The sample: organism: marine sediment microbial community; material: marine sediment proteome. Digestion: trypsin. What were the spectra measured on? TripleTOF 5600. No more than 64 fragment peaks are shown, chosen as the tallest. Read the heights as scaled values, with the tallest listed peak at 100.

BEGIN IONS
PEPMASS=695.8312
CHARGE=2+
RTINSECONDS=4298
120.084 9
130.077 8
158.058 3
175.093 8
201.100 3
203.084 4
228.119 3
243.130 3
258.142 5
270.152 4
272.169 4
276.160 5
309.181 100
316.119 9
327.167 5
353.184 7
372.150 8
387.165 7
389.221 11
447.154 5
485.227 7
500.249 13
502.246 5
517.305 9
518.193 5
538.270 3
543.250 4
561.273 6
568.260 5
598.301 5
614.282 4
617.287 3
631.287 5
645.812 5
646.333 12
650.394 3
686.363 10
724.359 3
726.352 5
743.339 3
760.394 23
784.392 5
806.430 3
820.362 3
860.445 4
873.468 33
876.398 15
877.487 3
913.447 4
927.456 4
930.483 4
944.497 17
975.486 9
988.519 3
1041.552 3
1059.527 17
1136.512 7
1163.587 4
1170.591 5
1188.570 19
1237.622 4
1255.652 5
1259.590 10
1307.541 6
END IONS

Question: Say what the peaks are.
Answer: [(873.468, "y7+"), (760.394, "y6+"), (1188.570, "y10+"), (1059.527, "y9+"), (944.497, "y8+"), (646.333, "y5+"), (1259.590, "y11+"), (517.305, "y4+"), (372.150, "NEQ internal"), (175.093, "a2+"), (518.193, "b5+"), (276.160, "y2+"), (258.142, "y2-H2O+"), (631.287, "b6+"), (447.154, "b4+"), (203.084, "b2+")]

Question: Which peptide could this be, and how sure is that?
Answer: MAEDALNEQLEK [very high, 99%]

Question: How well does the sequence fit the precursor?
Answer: By calculation the m/z is 695.8296, which means an error of +2.3 ppm.

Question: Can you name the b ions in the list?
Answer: b2, b4, b5 and b6.

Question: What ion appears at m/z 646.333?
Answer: m/z 646.333 is labelled y5+, which refers to the last 5 residues (EQLEK), charge 1+.